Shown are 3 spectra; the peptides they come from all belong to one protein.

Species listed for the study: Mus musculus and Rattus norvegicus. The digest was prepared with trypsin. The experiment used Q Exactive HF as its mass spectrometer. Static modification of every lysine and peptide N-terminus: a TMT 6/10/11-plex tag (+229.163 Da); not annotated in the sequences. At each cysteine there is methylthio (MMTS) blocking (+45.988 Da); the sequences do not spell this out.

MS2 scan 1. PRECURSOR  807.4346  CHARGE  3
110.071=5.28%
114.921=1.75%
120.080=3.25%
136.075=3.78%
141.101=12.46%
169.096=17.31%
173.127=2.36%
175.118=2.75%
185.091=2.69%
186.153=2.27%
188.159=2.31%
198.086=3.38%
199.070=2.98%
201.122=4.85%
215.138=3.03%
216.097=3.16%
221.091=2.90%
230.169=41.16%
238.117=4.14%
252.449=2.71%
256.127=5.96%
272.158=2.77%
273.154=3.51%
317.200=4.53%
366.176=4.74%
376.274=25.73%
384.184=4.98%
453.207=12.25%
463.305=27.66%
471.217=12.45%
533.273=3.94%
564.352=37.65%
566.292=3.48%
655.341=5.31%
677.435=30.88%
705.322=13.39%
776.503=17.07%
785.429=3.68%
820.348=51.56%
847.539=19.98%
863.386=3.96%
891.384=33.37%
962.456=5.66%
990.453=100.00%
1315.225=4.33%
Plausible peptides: {"SSEGDDAVPASQSIAVLTSK": "99%"}
Peaks accounted for:
  141.101 internal PA-CO
  169.096 internal PA
  173.127 internal SI-CO
  198.086 internal SQ-H2O
  201.122 internal SI
  215.138 internal LT
  216.097 internal SQ
  230.169 intact tag
  238.117 internal PAS-H2O
  256.127 internal PAS
  272.158 internal SIA
  317.200 b1
  376.274 y1
  384.184 internal PASQ
  463.305 y2
  471.217 internal PASQS
  533.273 b3
  564.352 y3
  677.435 y4
  705.322 b5
  776.503 y5
  820.348 b6
  847.539 y6
  863.386 a7
  891.384 b7
  962.456 a8
  990.453 b8

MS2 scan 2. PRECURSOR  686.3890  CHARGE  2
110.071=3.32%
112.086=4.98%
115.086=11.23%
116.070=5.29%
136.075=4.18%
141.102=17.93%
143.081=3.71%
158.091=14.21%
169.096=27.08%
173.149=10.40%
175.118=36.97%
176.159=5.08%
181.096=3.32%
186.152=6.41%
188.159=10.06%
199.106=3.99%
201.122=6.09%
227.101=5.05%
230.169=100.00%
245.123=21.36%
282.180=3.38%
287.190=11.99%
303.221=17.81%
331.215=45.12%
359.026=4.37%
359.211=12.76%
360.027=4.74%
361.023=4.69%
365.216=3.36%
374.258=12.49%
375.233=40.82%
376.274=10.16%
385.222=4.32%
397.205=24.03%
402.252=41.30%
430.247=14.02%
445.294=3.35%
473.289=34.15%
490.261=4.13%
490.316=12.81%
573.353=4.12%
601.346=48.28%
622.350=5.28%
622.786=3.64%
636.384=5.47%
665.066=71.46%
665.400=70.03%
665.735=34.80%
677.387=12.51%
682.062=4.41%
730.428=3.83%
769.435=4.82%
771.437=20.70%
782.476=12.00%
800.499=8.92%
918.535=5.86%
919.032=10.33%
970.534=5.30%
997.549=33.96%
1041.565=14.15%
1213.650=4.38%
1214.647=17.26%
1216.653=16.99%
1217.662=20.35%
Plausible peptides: {"TAAQPALDISR": "99%"}
Peaks accounted for:
  112.086 immonium R-NH3
  158.091 y1-NH3
  175.118 y1
  230.169 intact tag
  245.123 y2-NH3
  282.180 internal PAL
  303.221 a1
  331.215 b1
  374.258 a2
  375.233 y3
  397.205 internal PALD
  402.252 b2
  445.294 a3
  473.289 b3
  490.261 y4
  573.353 a4
  601.346 b4
  677.387 precursor-H2O++
  769.435 b6
  771.437 y7
  970.534 y9
  997.549 b8
  1041.565 y10

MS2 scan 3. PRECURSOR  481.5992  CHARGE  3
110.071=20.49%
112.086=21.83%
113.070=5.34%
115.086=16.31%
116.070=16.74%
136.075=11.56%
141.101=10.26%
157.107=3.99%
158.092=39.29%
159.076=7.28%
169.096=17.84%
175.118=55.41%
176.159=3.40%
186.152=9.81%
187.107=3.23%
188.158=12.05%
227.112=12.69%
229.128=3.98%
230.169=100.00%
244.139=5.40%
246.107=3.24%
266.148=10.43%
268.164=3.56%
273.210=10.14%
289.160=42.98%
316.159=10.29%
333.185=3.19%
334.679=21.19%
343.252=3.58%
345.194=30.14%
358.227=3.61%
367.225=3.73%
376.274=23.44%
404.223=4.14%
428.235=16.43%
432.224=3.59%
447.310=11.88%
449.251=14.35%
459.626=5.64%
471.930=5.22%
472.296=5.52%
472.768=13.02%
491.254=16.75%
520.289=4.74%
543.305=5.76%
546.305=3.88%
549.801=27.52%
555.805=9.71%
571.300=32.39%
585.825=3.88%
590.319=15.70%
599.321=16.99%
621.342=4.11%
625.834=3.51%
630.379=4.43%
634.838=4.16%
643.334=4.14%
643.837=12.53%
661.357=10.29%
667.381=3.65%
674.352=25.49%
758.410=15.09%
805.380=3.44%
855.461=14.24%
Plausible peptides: {"DSRPPAVSASAR": "99%"}
Peaks accounted for:
  112.086 immonium R-NH3
  141.101 internal PA-CO
  157.107 y1-H2O
  158.092 y1-NH3
  159.076 internal SA
  169.096 internal PA
  175.118 y1
  187.107 internal VS
  229.128 y2-NH3
  230.169 intact tag
  244.139 internal SR
  246.107 internal SAS
  266.148 internal PPA
  268.164 internal PAV
  316.159 y3-NH3
  333.185 y3
  334.679 b4-NH3++
  345.194 b1
  404.223 y4
  428.235 y9++
  432.224 b2
  491.254 y5
  520.289 b8++
  549.801 y11++
  555.805 b9++
  571.300 b3-NH3
  590.319 y6
  599.321 b10++
  625.834 b11-H2O++
  634.838 b11++
  661.357 y7
  758.410 y8
  855.461 y9

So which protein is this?
BRCA1-A complex subunit RAP80 (Uimc1, Q5PQK4, Rattus norvegicus).

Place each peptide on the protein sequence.
SSEGDDAVPASQSIAVLTSK (417-436), DSRPPAVSASAR (498-509), TAAQPALDISR (556-566).

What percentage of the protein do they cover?
Coverage by residue: 43 of 726 (6%).